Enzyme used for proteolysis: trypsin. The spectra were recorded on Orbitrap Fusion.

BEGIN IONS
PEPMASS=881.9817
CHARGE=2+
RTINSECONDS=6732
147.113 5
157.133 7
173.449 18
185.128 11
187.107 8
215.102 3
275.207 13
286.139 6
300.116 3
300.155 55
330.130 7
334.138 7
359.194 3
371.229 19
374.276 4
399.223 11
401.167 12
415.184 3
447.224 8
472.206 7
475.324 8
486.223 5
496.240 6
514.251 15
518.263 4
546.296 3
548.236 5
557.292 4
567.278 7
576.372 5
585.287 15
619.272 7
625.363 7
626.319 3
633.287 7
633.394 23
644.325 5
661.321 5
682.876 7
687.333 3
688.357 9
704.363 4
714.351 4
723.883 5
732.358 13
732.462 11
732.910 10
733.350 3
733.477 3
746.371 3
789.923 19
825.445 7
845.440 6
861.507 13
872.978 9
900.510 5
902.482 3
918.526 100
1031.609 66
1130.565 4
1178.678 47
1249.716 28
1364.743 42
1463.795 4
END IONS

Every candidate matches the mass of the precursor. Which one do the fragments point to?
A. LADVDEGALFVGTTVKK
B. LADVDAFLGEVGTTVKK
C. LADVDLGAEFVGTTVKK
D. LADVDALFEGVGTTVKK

Final answer: B, LADVDAFLGEVGTTVKK. Matched b and y ions: 19 for A, 25 for B, 19 for C and 23 for D.

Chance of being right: 0.99
Fragment assignments:
147.113 y1
157.133 a2
185.128 b2
187.107 DV-CO internal
215.102 DV internal
275.207 y2
286.139 ADV internal
300.155 b3
330.130 DVD internal
334.138 DAF internal
359.194 VGTT internal
371.229 a4
374.276 y3
399.223 b4
401.167 ADVD internal
447.224 DAFL internal
475.324 y4
496.240 b5-H2O
514.251 b5
557.292 a6
567.278 b6-H2O
576.372 y5
585.287 b6
625.363 y12 2+
633.394 y6
682.876 y13 2+
704.363 a7
714.351 b7-H2O
732.358 b7
732.462 y7
789.923 y15 2+
825.445 y16 2+
845.440 b8
861.507 y8
872.978 precursor-H2O 2+
900.510 y9-H2O
918.526 y9
1031.609 y10
1130.565 b11
1178.678 y11
1249.716 y12
1364.743 y13